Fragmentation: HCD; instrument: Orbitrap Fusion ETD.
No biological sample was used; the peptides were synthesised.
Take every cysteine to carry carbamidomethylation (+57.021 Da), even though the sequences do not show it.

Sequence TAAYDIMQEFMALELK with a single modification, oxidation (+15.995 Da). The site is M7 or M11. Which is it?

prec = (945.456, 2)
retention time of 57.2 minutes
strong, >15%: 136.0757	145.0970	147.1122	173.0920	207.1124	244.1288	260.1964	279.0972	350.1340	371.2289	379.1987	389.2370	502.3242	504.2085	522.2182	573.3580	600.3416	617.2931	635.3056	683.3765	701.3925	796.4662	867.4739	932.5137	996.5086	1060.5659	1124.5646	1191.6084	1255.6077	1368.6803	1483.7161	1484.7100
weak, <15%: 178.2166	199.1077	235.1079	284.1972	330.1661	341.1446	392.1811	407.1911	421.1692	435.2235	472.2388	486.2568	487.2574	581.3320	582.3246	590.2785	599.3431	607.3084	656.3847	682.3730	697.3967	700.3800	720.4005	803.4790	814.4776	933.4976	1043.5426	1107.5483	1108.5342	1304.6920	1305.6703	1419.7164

Ion evidence (y7 at 867.4739, y8 at 996.5086 and y9 at 1124.5646) fits M11, not M7. The site turns out to be M11: TAAYDIMQEFM(ox)ALELK.

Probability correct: 99%
Matched peaks:
136.08 → immonium Y
145.10 → a2
147.11 → y1
173.09 → b2
207.11 → int. AY-CO
235.11 → int. AY
244.13 → b3
260.20 → y2
279.10 → int. YD
350.13 → int. AYD
371.23 → y3-H2O
379.20 → a4
389.24 → y3
392.18 → int. YDI
407.19 → b4
421.17 → int. AAYD
502.32 → y4
504.21 → b5-H2O
522.22 → b5
573.36 → y5
607.31 → a6
617.29 → b6-H2O
635.31 → b6
720.40 → y6
867.47 → y7
932.51 → y8-CH4SO
996.51 → y8
1060.57 → y9-CH4SO
1107.55 → y9-NH3
1108.53 → y9-NH3 isotope
1124.56 → y9
1191.61 → y10-CH4SO
1255.61 → y10
1304.69 → y11-CH4SO
1368.68 → y11
1419.72 → y12-CH4SO
1483.72 → y12
1484.71 → y12 isotope